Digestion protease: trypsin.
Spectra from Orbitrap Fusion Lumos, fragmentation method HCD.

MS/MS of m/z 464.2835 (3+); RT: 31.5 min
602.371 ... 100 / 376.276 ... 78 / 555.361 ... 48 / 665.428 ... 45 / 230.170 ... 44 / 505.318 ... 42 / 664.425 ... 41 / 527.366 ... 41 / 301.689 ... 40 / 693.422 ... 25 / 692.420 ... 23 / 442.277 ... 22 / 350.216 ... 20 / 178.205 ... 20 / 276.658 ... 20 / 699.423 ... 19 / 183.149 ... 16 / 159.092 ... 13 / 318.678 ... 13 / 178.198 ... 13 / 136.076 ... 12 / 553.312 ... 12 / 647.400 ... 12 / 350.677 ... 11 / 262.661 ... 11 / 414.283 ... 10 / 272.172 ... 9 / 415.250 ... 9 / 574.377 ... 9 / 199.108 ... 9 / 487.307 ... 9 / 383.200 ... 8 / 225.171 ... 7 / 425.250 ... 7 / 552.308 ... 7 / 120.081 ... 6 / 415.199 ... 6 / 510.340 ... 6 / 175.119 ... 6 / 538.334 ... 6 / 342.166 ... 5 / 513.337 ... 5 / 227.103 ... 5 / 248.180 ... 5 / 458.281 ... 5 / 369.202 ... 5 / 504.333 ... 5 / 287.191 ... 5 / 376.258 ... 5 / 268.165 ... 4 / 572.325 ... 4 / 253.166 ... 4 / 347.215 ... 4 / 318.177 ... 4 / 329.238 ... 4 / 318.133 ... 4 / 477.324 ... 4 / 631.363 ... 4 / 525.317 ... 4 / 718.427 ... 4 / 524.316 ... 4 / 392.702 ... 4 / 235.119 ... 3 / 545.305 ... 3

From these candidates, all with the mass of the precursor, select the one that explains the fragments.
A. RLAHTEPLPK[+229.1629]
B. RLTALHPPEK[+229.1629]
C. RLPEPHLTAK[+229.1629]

Choose B, RLTALHPPEK[+229.1629].

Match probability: 99%
Peaks accounted for: 199.108 (internal PE-CO); 227.103 (internal PE); 230.170 (whole tag); 235.119 (internal HP); 253.166 (y2^2); 301.689 (y3^2); 350.216 (y4^2); 376.276 (y1); 414.283 (a4); 425.250 (b4-NH3); 442.277 (b4); 458.281 (precursor-H2O^3); 487.307 (y2-H2O); 505.318 (y2); 527.366 (a5); 538.334 (b5-NH3); 555.361 (b5); 602.371 (y3); 664.425 (a6); 692.420 (b6); 699.423 (y4)